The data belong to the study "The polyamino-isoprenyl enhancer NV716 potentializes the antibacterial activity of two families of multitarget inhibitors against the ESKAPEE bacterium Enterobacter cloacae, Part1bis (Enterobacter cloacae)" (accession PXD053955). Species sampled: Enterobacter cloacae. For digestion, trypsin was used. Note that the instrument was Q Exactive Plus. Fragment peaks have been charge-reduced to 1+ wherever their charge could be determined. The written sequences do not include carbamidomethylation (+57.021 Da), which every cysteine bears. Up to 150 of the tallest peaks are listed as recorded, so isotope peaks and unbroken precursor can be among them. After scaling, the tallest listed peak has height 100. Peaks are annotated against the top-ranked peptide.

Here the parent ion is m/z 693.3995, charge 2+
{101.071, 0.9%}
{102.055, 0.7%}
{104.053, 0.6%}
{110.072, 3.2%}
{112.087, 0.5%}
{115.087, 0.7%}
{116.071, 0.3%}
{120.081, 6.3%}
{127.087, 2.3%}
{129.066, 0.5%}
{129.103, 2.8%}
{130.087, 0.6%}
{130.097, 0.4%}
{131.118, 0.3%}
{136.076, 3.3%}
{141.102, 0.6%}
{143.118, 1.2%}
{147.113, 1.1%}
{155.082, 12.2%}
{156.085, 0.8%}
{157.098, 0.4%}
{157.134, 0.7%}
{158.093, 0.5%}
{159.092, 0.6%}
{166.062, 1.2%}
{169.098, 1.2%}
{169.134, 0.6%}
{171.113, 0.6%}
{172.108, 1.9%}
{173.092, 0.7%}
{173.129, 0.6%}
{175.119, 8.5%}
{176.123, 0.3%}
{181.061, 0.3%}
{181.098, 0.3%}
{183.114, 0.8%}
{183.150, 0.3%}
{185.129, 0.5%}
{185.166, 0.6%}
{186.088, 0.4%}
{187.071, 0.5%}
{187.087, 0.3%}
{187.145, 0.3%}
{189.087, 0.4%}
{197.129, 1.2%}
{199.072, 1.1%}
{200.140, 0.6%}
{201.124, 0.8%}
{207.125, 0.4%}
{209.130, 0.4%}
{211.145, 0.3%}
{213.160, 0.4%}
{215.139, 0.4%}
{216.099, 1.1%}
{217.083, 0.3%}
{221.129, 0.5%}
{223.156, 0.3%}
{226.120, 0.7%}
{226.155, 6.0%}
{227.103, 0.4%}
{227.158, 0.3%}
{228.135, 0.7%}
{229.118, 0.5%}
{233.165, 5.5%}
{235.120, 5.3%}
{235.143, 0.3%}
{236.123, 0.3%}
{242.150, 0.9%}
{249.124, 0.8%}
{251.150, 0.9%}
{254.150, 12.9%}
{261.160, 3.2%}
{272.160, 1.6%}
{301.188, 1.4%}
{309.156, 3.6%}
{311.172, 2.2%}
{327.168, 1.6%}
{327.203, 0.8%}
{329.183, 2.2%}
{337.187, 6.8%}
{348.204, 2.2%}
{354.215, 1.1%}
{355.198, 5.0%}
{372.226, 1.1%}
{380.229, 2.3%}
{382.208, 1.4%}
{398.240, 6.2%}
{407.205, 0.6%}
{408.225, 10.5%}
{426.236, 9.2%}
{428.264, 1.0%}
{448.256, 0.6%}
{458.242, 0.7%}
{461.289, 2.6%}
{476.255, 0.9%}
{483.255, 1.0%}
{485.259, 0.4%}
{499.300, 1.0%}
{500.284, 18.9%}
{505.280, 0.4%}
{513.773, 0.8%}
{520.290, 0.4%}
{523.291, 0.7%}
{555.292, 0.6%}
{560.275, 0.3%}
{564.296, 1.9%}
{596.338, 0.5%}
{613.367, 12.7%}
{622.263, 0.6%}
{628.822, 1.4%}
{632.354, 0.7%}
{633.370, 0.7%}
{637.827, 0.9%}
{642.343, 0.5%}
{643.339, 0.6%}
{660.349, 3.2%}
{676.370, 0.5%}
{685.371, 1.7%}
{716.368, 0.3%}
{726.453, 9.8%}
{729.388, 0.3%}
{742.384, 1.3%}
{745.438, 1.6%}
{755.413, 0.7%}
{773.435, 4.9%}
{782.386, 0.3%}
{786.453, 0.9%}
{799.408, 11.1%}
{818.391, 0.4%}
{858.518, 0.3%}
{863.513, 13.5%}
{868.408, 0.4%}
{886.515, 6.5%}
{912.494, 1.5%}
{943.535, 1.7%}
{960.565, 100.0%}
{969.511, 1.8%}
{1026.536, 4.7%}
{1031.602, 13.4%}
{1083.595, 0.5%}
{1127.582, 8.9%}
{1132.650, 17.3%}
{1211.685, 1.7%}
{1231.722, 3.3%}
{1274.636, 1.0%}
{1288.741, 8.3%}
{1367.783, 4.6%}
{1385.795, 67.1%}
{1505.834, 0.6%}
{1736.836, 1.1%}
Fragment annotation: 175.119 (y1 +R) | 500.284 (y4 +PVE) | 613.367 (y5 +I) | 726.453 (y6 +I) | 863.513 (y7 +H) | 960.565 (y8 +P) | 1031.602 (y9 +A) | 1132.650 (y10 +T) | 1231.722 (y11 +V) | 1288.741 (y12 +G) | 155.082 (b2 +PG) | 254.150 (b3 +V) | 355.198 (b4 +T) | 426.236 (b5 +A) | 523.291 (b6 +P) | 660.349 (b7 +H) | 773.435 (b8 +I) | 886.515 (b9 +I) | 1211.685 (b12 +PVE) | 158.093 (y1-NH3) | 483.255 (y4-NH3) | 596.338 (y5-NH3) | 943.535 (y8-NH3) | 337.187 (b4-H2O) | 408.225 (b5-H2O) | 505.280 (b6-H2O) | 642.343 (b7-H2O) | 127.087 (a2) | 226.155 (a3) | 327.203 (a4) | 398.240 (a5) | 632.354 (a7) | 745.438 (a8) | 858.518 (a9) | 1385.795 (p) | 129.103 (GV-CO internal) | 141.102 (AP-CO internal) | 157.098 (GV internal) | 169.098 (AP internal) | 169.134 (PV-CO internal) | 173.092 (TA internal) | 173.129 (VT-CO internal) | 183.114 (VT-H2O internal) | 183.150 (IP-CO internal) | 197.129 (PV internal) | 201.124 (VT internal) | 207.125 (PH-CO internal) | 211.145 (IP internal) | 223.156 (HI-CO internal) | 229.118 (VE internal) | 235.120 (PH internal) | 251.150 (HI internal) | 272.160 (VTA internal) | 329.183 (GVTA internal) | 348.204 (PHI internal) | 407.205 (TAPH internal) | 461.289 (PHII internal) | 102.055 (imm E) | 110.072 (imm H) | 112.087 (imm R-NH3) | 156.085 (b2 isotope) | 176.123 (y1 isotope) | 227.158 (a3 isotope) | 236.123 (PH internal isotope)
First choice: PGVTAPHIIPVER, firm
Molecular formula: C63H104N18O17
Theoretical neutral mass: 1384.7827 Da
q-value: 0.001